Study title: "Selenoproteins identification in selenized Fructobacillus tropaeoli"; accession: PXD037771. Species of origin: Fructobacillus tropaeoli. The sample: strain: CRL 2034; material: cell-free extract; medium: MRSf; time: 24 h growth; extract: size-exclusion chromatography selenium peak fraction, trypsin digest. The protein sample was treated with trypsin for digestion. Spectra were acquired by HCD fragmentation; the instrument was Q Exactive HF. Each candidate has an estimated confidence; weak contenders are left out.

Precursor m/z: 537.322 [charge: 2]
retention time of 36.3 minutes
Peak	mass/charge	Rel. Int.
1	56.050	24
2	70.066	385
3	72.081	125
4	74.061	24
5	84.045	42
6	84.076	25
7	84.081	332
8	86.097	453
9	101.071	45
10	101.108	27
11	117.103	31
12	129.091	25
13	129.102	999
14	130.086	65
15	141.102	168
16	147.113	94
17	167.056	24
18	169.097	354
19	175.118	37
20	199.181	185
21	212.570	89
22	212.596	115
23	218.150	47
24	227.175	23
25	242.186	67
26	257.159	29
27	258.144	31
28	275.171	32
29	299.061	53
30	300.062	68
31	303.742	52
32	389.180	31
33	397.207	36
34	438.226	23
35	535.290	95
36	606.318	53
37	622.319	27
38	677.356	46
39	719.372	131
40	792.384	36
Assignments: {"70.066": "imm. P", "84.045": "imm. Q-NH3", "84.081": "imm. K-NH3", "86.097": "imm. L/I", "101.071": "imm. Q", "101.108": "imm. K", "129.102": "y1-H2O", "130.086": "y1-NH3", "147.113": "y1", "199.181": "a2", "218.150": "b4-NH3++", "227.175": "b2", "257.159": "y2-H2O", "258.144": "y2-NH3", "275.171": "y2", "389.180": "internal PYQ", "535.290": "y4", "622.319": "y5", "719.372": "y6"}
Leading candidate: LLKPSPYQK (confident)
Modified residues: none
Formula: C51H84N12O13
Measured neutral mass: 1072.629 Da